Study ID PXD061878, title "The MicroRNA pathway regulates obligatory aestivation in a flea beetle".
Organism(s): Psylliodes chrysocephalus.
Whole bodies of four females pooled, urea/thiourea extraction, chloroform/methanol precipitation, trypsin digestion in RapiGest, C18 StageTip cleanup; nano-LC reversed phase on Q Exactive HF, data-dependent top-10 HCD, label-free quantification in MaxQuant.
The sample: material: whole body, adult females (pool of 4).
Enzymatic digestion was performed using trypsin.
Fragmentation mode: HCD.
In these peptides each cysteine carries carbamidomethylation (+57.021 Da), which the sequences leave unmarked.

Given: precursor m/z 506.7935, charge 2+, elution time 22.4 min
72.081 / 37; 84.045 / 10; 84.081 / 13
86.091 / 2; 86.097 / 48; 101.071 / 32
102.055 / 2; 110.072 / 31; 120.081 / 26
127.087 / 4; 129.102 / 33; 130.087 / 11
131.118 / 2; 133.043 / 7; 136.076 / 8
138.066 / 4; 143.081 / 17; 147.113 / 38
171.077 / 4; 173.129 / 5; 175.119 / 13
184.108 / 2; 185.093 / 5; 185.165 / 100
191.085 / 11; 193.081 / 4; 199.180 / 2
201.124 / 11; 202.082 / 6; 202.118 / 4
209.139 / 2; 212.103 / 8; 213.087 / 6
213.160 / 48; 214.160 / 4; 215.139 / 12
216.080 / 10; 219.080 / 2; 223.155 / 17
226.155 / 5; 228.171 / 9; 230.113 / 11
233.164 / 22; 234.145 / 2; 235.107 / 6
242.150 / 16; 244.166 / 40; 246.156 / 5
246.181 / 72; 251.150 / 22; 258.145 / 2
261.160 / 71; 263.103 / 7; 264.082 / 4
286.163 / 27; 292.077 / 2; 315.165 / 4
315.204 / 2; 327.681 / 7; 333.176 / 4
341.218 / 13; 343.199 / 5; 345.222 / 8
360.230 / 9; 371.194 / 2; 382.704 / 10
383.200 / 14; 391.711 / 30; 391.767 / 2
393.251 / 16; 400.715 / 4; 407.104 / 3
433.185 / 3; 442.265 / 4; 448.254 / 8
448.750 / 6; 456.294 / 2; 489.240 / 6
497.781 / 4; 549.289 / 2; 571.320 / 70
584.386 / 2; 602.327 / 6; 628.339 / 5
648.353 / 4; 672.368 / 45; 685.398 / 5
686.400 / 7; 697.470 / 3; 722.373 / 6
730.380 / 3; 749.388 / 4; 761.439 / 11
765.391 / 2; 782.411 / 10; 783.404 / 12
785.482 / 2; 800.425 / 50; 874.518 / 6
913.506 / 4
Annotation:
72.081  imm(V)
84.045  imm(E-H2O)
86.097  imm(L/I)
101.071  imm(Q)
102.055  imm(E)
175.119  y1
185.165  a2
202.118  int QT-CO
212.103  int QT-H2O
213.160  b2
230.113  int QT
242.150  int LQ
246.156  y2
286.163  y5 2+
327.681  y6-H2O 2+
341.218  b3
343.199  int LQT
345.222  y3
391.711  y7-H2O 2+
400.715  y7 2+
442.265  b4
448.254  y8-H2O 2+
448.750  y8-NH3 2+
571.320  y5
672.368  y6
782.411  y7-H2O
783.404  y7-NH3
800.425  y7
913.506  y8
Interpretation: VLQTPEVAR, probability 99%
Share of listed intensity explained: 47% | Cleavages seen: 7 of 8 | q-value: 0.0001 | Protein's organism: Psylliodes chrysocephalus | Observed mass: 1011.572 Da
Likely co-fragmented peptide: HLLTTLGEK (2+), giving y1 147.113, b2 251.150, y3 333.176, y6 648.353, y7 761.439, y8 874.518